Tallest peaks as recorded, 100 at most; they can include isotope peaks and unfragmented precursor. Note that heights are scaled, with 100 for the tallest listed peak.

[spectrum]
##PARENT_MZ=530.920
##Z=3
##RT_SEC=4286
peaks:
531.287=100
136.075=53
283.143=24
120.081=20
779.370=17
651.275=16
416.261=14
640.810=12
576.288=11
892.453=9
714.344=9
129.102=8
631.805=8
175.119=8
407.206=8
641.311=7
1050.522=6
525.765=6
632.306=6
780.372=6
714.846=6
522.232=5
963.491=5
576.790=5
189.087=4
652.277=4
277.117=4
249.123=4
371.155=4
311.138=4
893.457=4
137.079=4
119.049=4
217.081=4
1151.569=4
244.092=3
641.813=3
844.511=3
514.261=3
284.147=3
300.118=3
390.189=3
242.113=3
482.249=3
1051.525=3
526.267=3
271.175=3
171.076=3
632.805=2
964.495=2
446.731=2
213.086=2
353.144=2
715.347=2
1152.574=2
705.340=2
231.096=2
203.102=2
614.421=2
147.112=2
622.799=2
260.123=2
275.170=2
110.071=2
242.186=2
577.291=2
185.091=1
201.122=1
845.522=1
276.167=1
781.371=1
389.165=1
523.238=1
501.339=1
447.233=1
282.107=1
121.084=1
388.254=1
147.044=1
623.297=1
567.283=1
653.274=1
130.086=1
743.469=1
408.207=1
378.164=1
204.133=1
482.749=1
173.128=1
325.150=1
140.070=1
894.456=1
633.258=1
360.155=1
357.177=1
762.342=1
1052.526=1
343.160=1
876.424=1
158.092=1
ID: YFETSALKEDMTR, confident, 99%
Molecular formula: C69H107N17O24S | Calculated mass: 1589.7396 Da | Share of listed intensity explained: 65% | Bond coverage: 12 of 12 | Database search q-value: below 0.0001 | Taxon: Mus musculus
Peak labels: y1 +R at 175.119, y2 +T at 276.167, y3 +M at 407.206, y4 +D at 522.232, y5 +E at 651.275, y6 +K at 779.370, y6++ at 390.189, y7 +L at 892.453, y7++ at 446.731, y8 +A at 963.491, y8++ at 482.249, y9 +S at 1050.522, y9++ at 525.765, y10 +T at 1151.569, y10++ at 576.288, y11++ +E at 640.810, y12++ +F at 714.344, b2 +YF at 311.138, y1-NH3 at 158.092, y5-H2O at 633.258, y6-NH3 at 762.342, y10-H2O++ at 567.283, y11-H2O++ at 631.805, y12-H2O++ at 705.340, a2 at 283.143, int(TS-H2O) at 171.076, int(TS) at 189.087, int(ET-CO) at 203.102, int(ET-H2O) at 213.086, int(ET) at 231.096, int(TSA-H2O) at 242.113, int(LK) at 242.186, int(FE-CO) at 249.123, int(TSA) at 260.123, int(FE) at 277.117, int(FET-H2O) at 360.155, int(FET) at 378.164, int(ETSA) at 389.165, imm(F) at 120.081, imm(Y) at 136.075, imm(F) 13C at 121.084, imm(Y) 13C at 137.079, a2 13C at 284.147, y3 13C at 408.207, y7++ 13C at 447.233, y8++ 13C at 482.749, y4 13C at 523.238, y9++ 13C at 526.267, y10++ 13C at 576.790, y10++ 13C2 at 577.291, y11-H2O++ 13C at 632.306, y11-H2O++ 13C2 at 632.805, y11++ 13C at 641.311, y11++ 13C2 at 641.813, y5 13C at 652.277, y12++ 13C at 714.846, y12++ 13C2 at 715.347, y6 13C at 780.372, y6 13C2 at 781.371, y7 13C at 893.457, y7 13C2 at 894.456, y8 13C at 964.495, y9 13C at 1051.525, y9 13C2 at 1052.526, y10 13C at 1152.574

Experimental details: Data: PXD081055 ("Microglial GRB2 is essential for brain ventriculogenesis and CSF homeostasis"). Sample organism: Mus musculus. Conditions of this sample: material: whole brain; genotype: microglia-specific Grb2 knockout (Cx3cr1-Cre Grb2 fl/fl); health: hydrocephalus. Proteins were cut into peptides with trypsin. The mass spectrometer used was Q Exactive Plus, with HCD as the fragmentation method.